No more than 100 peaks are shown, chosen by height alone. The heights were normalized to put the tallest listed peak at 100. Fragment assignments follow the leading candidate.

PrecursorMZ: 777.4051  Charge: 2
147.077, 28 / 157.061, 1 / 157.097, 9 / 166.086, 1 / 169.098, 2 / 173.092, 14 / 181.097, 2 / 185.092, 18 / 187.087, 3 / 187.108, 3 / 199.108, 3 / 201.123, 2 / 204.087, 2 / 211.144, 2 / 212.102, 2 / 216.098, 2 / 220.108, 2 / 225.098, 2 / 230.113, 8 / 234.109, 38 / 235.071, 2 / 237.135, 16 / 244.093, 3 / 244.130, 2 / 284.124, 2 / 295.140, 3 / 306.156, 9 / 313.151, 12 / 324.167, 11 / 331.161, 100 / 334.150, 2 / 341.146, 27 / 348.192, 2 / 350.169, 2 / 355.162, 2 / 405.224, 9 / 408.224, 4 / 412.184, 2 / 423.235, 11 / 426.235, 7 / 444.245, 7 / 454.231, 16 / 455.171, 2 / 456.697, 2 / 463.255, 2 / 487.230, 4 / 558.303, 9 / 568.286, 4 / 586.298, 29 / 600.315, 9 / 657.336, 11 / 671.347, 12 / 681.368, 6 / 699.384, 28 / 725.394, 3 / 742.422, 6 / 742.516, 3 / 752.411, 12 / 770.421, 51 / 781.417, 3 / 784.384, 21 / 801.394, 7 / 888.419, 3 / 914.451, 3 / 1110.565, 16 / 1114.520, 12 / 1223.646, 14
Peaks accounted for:
y1 +Q	147.077
y2 +S	234.109
y3 +P	331.161
y4 +L	444.245
y8	784.384
b2 +VH	237.135
b3 +S	324.167
b4 +V	423.235
b5 +Y	586.298
b6 +I	699.384
b7 +A	770.421
b11	1110.565
b12 +L	1223.646
y2-H2O	216.098
y3-H2O	313.151
y4-H2O	426.235
b3-H2O	306.156
b4-H2O	405.224
b5-H2O	568.286
b6-H2O	681.368
b7-H2O	752.411
a5	558.303
a7	742.422
internal PS-CO	157.097
internal AP	169.098
internal PS	185.092
internal SV	187.108
internal LP	211.144
internal HS	225.098
internal GAD	244.093
internal PGAD	341.146
internal YIA	348.192
internal SVY	350.169
internal PGADL	454.231
internal SVYI	463.255
internal HSVY	487.230
Putative IDs:
  VHSVYIAPGADLPSQ [confident]
Mods: none
Formula: C70H108N18O22
Calculated mass: 1552.7886 Da
Precursor mass error: +4.6 ppm
Share of listed intensity explained: 81%
Bond coverage: 10 of 14
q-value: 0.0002
Protein: Unconventional myosin-IXb (Myo9b, Q9QY06)
Observed mass: 1552.796 Da

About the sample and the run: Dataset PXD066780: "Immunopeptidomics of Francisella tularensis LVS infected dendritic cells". Enzyme: none (no digestion step). These spectra were measured on Q Exactive.